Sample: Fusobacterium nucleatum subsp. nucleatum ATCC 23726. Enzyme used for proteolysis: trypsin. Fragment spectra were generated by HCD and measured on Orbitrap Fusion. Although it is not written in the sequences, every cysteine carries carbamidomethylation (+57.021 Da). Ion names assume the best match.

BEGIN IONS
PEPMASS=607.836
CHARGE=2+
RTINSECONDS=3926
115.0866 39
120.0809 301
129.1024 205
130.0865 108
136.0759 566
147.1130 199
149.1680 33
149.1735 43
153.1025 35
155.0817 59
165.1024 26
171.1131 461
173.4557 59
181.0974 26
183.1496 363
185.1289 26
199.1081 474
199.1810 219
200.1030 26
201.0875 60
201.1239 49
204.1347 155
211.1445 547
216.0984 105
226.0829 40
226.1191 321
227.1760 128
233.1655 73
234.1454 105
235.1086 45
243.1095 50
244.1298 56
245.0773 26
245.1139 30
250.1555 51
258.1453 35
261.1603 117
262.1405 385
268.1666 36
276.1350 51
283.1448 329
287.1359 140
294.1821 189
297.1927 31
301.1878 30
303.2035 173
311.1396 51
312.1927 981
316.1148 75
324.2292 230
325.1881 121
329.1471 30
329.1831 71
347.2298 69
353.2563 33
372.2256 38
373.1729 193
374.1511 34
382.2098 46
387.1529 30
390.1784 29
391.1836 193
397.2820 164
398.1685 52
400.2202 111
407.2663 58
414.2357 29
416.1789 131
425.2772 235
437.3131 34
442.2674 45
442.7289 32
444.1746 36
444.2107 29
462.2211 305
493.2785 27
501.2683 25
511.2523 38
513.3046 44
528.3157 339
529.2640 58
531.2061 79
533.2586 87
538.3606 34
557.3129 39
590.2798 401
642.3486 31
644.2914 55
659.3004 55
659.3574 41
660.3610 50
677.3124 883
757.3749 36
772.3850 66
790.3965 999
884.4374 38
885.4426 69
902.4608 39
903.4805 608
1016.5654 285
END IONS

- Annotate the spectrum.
  147.1130  y1 +K
262.1405  y2 +D
391.1836  y3 +E
462.2211  y4 +A
533.2586  y5 +A
590.2798  y6 +G
677.3124  y7 +S
790.3965  y8 +I
903.4805  y9 +I
1016.5654  y10 +L
557.3129  y11^2 +P
199.1081  b2 +TP
312.1927  b3 +L
425.2772  b4 +I
538.3606  b5 +I
129.1024  y1-H2O
130.0865  y1-NH3
244.1298  y2-H2O
245.1139  y2-NH3
373.1729  y3-H2O
444.2107  y4-H2O
659.3004  y7-H2O
772.3850  y8-H2O
181.0974  b2-H2O
294.1821  b3-H2O
407.2663  b4-H2O
171.1131  a2
397.2820  a4
183.1496  internal-PL-CO
199.1810  internal-LI-CO
200.1030  internal-GAA
201.0875  internal-AE
201.1239  internal-IS
211.1445  internal-PL
216.0984  internal-SGA
227.1760  internal-LI
245.0773  internal-ED
258.1453  internal-ISG
287.1359  internal-SGAA
316.1148  internal-AED
324.2292  internal-PLI
329.1471  internal-GAAE
329.1831  internal-ISGA
387.1529  internal-AAED
437.3131  internal-PLII

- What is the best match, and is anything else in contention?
  TPLIISGAAEDK, probability 0.99

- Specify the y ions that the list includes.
  y1, y2, y3, y4, y5, y6, y7, y8, y9, y10 and y11.

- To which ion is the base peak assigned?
  m/z 790.3965 is identified as y8, representing the last 8 residues (ISGAAEDK), charge 1+.

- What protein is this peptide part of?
  Protein translocase subunit SecA (secA, Q8RI93), residues 221 to 232.

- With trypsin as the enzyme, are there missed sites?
  There are none.